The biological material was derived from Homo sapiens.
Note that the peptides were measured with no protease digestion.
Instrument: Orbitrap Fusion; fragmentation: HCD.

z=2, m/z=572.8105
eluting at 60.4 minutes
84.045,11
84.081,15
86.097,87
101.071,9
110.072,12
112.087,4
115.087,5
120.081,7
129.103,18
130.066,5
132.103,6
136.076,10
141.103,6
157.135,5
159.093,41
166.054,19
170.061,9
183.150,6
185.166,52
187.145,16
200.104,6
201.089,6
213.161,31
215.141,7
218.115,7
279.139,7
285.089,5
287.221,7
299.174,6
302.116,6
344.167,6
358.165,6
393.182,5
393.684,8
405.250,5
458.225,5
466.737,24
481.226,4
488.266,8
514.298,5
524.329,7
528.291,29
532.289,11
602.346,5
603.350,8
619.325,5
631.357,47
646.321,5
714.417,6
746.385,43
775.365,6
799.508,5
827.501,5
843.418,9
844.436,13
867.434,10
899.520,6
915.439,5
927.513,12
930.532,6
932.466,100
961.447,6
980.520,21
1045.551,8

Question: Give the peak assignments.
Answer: y2 +QA (218.115), y5 +RSA (532.289), y6 +V (631.357), y7 +D (746.385), y8 +W (932.466), y8++ (466.737), y9 +L (1045.551), b2 +VL (213.161), b8 (927.513), b9++ +Q (528.291), y2-H2O (200.104), y2-NH3 (201.089), y8-NH3 (915.439), y8-NH3++ (458.225), a2 (185.166), a8 (899.520), internal-WD (302.116), immonium Q-NH3 (84.045), immonium L/I (86.097), immonium Q (101.071), immonium R-NH3 (112.087), immonium W (159.093)

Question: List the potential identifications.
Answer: VLWDVRSAQA
Match confidence: 99%

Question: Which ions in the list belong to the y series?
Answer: y2, y5, y6, y7, y8 and y9.

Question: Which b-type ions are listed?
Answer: b2, b8 and b9.

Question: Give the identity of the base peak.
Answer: Assignment for m/z 932.466: y8, i.e. the last 8 residues (WDVRSAQA), charge 1+.